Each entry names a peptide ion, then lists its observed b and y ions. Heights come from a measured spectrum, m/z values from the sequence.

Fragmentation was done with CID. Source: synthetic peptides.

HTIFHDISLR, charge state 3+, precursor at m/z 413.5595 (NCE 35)
120.061 29 b2++
175.119 183 y1
188.121 7 y3++
239.114 103 b2
244.663 14 y4++
250.137 8 b4++
288.203 53 y2
302.177 14 y5++
318.666 498 b5++
352.198 45 b3
370.706 380 y6++
375.235 515 y3
376.180 999 b6++
432.722 87 b7++
444.240 228 y7++
476.238 59 b8++
488.319 667 y4
499.266 444 b4
500.782 316 y8++
532.780 54 b9++
551.306 619 y9++
603.346 861 y5
636.325 13 b5
740.405 44 y6
751.352 27 b6
864.436 1 b7
887.473 29 y7

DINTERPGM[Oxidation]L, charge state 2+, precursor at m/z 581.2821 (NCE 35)
229.118 138 b2
279.137 20 y2
295.160 1 y5++
336.159 8 y3
343.161 100 b3
359.681 1 y6++
365.180 1 b6++
410.205 8 y7++
433.212 891 y4
442.217 6 b8++
444.209 170 b4
467.227 458 y8++
515.735 543 b9++
523.769 21 y9++
573.251 269 b5
589.313 463 y5
718.355 376 y6
729.353 999 b6
819.403 302 y7
826.405 6 b7
883.427 17 b8
933.446 521 y8
1030.462 14 b9

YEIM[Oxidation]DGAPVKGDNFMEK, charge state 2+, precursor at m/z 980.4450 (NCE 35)
276.155 5 y2
293.113 50 b2
406.197 68 b3
407.196 64 y3
534.263 54 y9++
553.233 116 b4
554.264 77 y4
560.771 29 b10++
582.790 160 y10++
589.282 27 b11++
618.308 33 y11++
646.795 41 b12++
646.819 41 y12++
668.260 412 b5
668.307 412 y5
704.332 65 y13++
725.281 30 b6
777.351 129 b14++
777.850 129 y14++
783.334 39 y6
796.318 162 b7
834.392 451 y15++
840.356 344 y7
842.871 94 b15++
907.392 120 b16++
968.451 196 y8
992.439 43 b9
1067.519 10 y9
1120.534 41 b10
1164.572 999 y10
1235.609 51 y11
1292.583 808 b12
1292.630 808 y12
1406.626 14 b13
1407.657 151 y13
1553.694 52 b14
1554.693 24 y14
1667.777 10 y15
1684.734 34 b15
1796.819 10 y16
1813.777 37 b16

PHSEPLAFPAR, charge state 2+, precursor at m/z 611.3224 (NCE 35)
175.119 4 y1
235.119 679 b2
246.156 3 y2
281.161 1 y5++
322.151 32 b3
331.169 1 b6++
343.209 132 y3
386.229 5 y7++
440.222 3 b8++
451.194 253 b4
490.277 165 y4
494.267 3 y9++
524.267 10 b10++
548.246 22 b5
561.314 52 y5
562.796 574 y10++
661.330 13 b6
674.398 27 y6
732.367 85 b7
771.451 748 y7
879.436 128 b8
900.494 178 y8
976.489 2 b9
987.526 999 y9
1047.526 32 b10
1124.585 10 y10

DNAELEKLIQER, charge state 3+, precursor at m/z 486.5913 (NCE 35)
175.119 25 y1
216.614 18 y3++
230.077 240 b2
273.156 65 y4++
301.114 75 b3
304.162 60 y2
329.698 24 y5++
393.745 97 y6++
400.693 51 b7++
430.157 79 b4
432.220 543 y3
457.235 82 b8++
458.267 385 y7++
513.777 77 b9++
514.809 644 y8++
543.241 33 b5
545.304 177 y4
577.806 12 b10++
579.330 687 y9++
614.848 999 y10++
642.328 7 b11++
658.388 41 y5
671.870 22 y11++
672.284 58 b6
786.483 3 y6
800.378 37 b7
913.463 87 b8
915.526 3 y7
1026.547 3 b9

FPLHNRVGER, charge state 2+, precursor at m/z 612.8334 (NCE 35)
175.119 182 y1
245.128 123 b2
304.162 63 y2
305.161 25 b5++
358.213 84 b3
361.183 108 y3
383.211 17 b6++
434.231 393 y7++
460.251 323 y4
461.256 128 b8++
490.773 487 y8++
495.271 192 b4
525.778 540 b9++
539.299 427 y9++
616.353 5 y5
730.395 101 y6
765.415 130 b6
864.484 82 b7
867.454 135 y7
921.505 213 b8
980.538 60 y8
1050.548 999 b9
1077.591 162 y9

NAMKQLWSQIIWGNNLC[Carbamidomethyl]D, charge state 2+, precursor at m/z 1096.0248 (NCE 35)
317.128 7 b3
407.159 19 y3
445.223 11 b4
521.202 24 y4
544.271 8 b9++
573.281 36 b5
635.245 30 y5
657.355 18 b11++
686.365 103 b6
692.267 205 y6
750.395 15 b12++
872.445 282 b7
878.346 999 y7
892.949 26 b15++
949.491 128 b16++
959.477 85 b8
991.430 421 y8
1003.485 79 y16++
1029.506 102 b17++
1039.003 36 y17++
1087.535 18 b9
1104.514 11 y9
1200.619 415 b10
1232.573 74 y10
1313.703 861 b11
1319.605 266 y11
1499.783 595 b12
1505.684 170 y12
1556.804 46 b13
1618.768 30 y13
1670.847 49 b14
1746.827 13 y14
1784.890 22 b15
1874.922 5 y15
1897.974 24 b16

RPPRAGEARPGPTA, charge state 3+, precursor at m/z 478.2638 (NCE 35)
176.111 1 b3++
191.103 3 y2
254.161 89 b2
288.155 27 y3
289.680 14 b5++
318.190 12 b6++
335.188 20 y7++
351.214 10 b3
382.712 132 b7++
418.230 27 b8++
442.230 139 y5
463.738 178 y10++
496.281 53 b9++
507.315 9 b4
541.789 25 y11++
544.807 4 b10++
573.318 15 b11++
590.315 93 y12++
598.331 18 y6
635.374 6 b6
638.841 999 y13++
669.368 138 y7
672.368 8 b13++
764.416 2 b7
798.410 11 y8
835.453 10 b8
855.432 28 y9
926.469 49 y10
1082.570 1 y11
1145.629 1 b11
1179.623 1 y12

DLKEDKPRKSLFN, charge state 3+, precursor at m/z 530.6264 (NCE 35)
179.110 2 b3++
229.118 64 b2
280.129 24 y2
301.145 4 b5++
304.674 5 y5++
357.213 30 b3
365.193 22 b6++
393.213 9 y3
413.719 25 b7++
431.251 43 y7++
480.245 9 y4
491.769 55 b8++
495.298 999 y8++
552.812 167 y9++
555.817 18 b9++
599.333 55 b10++
601.283 558 b5
617.333 419 y10++
655.875 145 b11++
681.380 566 y11++
729.378 536 b6
729.409 536 b12++
737.922 24 y12++
764.441 7 y6
826.430 5 b7
861.494 27 y7
982.532 2 b8
989.589 18 y8
1104.616 7 y9
1197.659 1 b10
1233.659 1 y10

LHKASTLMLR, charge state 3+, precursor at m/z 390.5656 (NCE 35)
126.079 1 b2++
144.605 2 y2++
175.119 54 y1
190.126 7 b3++
210.125 44 y3++
225.645 7 b4++
251.150 231 b2
266.667 113 y4++
269.161 21 b5++
288.203 304 y2
317.191 29 y5++
319.685 81 b6++
360.707 20 y6++
376.227 312 b7++
396.226 4 y7++
419.243 999 y3
441.747 107 b8++
450.282 54 b4
460.273 647 y8++
498.289 17 b9++
528.803 607 y9++
532.328 309 y4
537.314 55 b5
633.375 40 y5
638.362 44 b6
720.407 24 y6
751.446 30 b7
791.444 54 y7
882.487 4 b8
919.539 3 y8

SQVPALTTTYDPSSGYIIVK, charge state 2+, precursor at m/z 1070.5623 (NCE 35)
315.166 4 b3
359.265 17 y3
412.219 7 b4
472.349 53 y4
483.256 10 b5
596.340 76 b6
621.324 34 y11++
635.413 24 y5
671.848 20 y12++
692.434 20 y6
697.388 60 b7
722.372 5 y13++
772.896 84 y14++
779.466 62 y7
798.436 72 b8
829.438 32 y15++
899.483 67 b9
913.483 999 y17++
963.017 84 y18++
963.551 427 y9
1062.547 71 b10
1078.578 133 y10
1177.573 198 b11
1241.641 262 y11
1342.689 153 y12
1361.658 8 b13
1443.737 244 y13
1505.712 5 b15
1544.784 456 y14
1657.868 55 y15
1668.775 10 b16
1728.905 4 y16
1781.859 111 b17
1825.958 145 y17
1894.943 33 b18
1994.012 56 b19

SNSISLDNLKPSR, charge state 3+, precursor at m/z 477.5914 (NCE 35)
175.119 11 y1
180.106 2 y3++
202.082 205 b2
244.153 7 y4++
262.151 7 y2
289.114 58 b3
359.204 38 y3
402.198 43 b4
415.230 43 y7++
471.772 432 y8++
487.299 6 y4
489.230 9 b5
515.288 693 y9++
571.830 462 y10++
585.312 17 b11++
600.383 8 y5
602.314 32 b6
615.346 999 y11++
672.367 17 y12++
714.426 2 y6
717.341 3 b7
829.453 1 y7
831.384 1 b8
944.468 1 b9
1029.569 1 y9
1072.563 1 b10

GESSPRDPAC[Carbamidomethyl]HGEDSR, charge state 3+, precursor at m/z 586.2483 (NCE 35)
175.119 3 y1
187.071 6 b2
262.151 358 y2
274.103 3 b3
282.125 1 y5++
350.654 31 y6++
361.135 2 b4
377.178 10 y3
413.688 5 b8++
430.669 41 y7++
449.207 3 b9++
466.188 28 y8++
506.221 41 y4
514.714 999 y9++
529.222 11 b10++
563.242 92 y5
572.228 4 y10++
597.751 27 b11++
614.289 4 b6
626.262 13 b12++
690.784 21 b13++
698.805 70 y12++
700.301 66 y6
729.316 864 b7
742.321 26 y13++
748.297 888 b14++
785.837 149 y14++
791.813 5 b15++
826.369 1 b8
850.358 1 y15++
860.332 20 y7
897.406 23 b9
931.369 3 y8
1028.421 4 y9
1057.437 25 b10
1143.448 1 y10
1194.496 1 b11
1299.549 1 y11
1396.602 1 y12

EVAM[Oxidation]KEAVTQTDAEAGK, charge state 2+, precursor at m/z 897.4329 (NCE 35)
275.171 78 y3
300.155 7 b3
404.214 65 y4
410.196 5 y8++
447.191 46 b4
475.251 235 y5
488.244 5 b9++
510.254 2 y10++
545.772 11 y11++
552.274 9 b10++
575.286 104 b5
590.278 108 y6
610.294 4 y12++
660.311 2 b12++
674.341 71 y13++
691.326 250 y7
695.830 5 b13++
704.328 96 b6
747.859 169 y14++
760.351 15 b14++
775.365 119 b7
783.377 352 y15++
795.869 27 b15++
819.384 200 y8
824.380 40 b16++
874.434 333 b8
920.432 999 y9
975.482 71 b9
1019.500 401 y10
1090.537 640 y11
1103.540 84 b10
1204.588 43 b11
1219.580 734 y12
1319.615 242 b12
1347.675 196 y13
1390.652 47 b13
1494.710 27 y14
1519.694 166 b14
1565.748 15 y15
1590.732 51 b15
1647.753 35 b16